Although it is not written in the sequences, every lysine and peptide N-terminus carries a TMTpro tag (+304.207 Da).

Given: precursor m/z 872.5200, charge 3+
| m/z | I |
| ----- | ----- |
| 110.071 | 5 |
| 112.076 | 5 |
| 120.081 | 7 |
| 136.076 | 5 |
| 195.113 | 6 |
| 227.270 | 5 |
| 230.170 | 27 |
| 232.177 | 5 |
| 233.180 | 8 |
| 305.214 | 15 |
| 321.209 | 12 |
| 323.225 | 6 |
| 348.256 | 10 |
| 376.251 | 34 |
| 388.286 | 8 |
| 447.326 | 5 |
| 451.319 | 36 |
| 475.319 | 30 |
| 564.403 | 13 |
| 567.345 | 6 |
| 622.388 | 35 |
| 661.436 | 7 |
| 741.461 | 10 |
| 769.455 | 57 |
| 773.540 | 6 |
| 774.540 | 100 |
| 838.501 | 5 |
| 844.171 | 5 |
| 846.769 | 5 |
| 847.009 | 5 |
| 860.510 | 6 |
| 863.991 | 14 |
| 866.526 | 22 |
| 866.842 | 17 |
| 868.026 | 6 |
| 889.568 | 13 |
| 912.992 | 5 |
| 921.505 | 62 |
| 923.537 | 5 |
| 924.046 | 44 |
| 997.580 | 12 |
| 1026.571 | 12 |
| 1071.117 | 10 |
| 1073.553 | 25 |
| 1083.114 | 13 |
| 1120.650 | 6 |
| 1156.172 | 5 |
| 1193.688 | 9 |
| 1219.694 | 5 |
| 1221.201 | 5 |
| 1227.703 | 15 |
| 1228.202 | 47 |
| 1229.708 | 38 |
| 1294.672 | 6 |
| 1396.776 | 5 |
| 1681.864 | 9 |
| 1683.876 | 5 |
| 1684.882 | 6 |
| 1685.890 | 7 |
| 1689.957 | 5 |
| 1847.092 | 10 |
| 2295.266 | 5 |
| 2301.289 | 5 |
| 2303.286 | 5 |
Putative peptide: AVFFPGNQEKDPLLK
Certainty: very strong
Mods: only the fixed ones
Molecular formula: C104[13C]21H198N22[15N]6O31
Monoisotopic mass: 2614.5304 Da
Precursor mass error: +3.0 ppm
Share of listed intensity explained: 63%
Bonds covered: 10 of 14
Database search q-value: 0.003
Source protein: Transmembrane glycoprotein NMB (GPNMB, Q14956)
Residues: 550-564
Protein's organism: Homo sapiens
Precursor neutral mass: 2614.538 Da
Residues whose order the peaks leave open: P5-G6, N7-E9, P12-L13
Ions assigned: 120.081: immonium F, 305.214: cleaved tag, 348.256: a1, 376.251: b1, 447.326: a2, 451.319: y1, 475.319: b2, 564.403: y2, 622.388: b3, 661.436: y6++, 741.461: a4, 769.455: b4, 774.540: y4, 838.501: y9-NH3++, 847.009: y9++, 863.991: b10++, 866.842: precursor-NH3+++, 889.568: y5, 912.992: b11-NH3++, 921.505: b11++, 923.537: b6, 924.046: y11++, 997.580: y12++, 1026.571: b13++, 1071.117: y13++, 1083.114: b14++, 1120.650: y14++, 1294.672: b9, 1847.092: y11

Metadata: The analysed material came from Homo sapiens. The protease used was trypsin. Spectra were recorded on Orbitrap Exploris 480 using HCD fragmentation.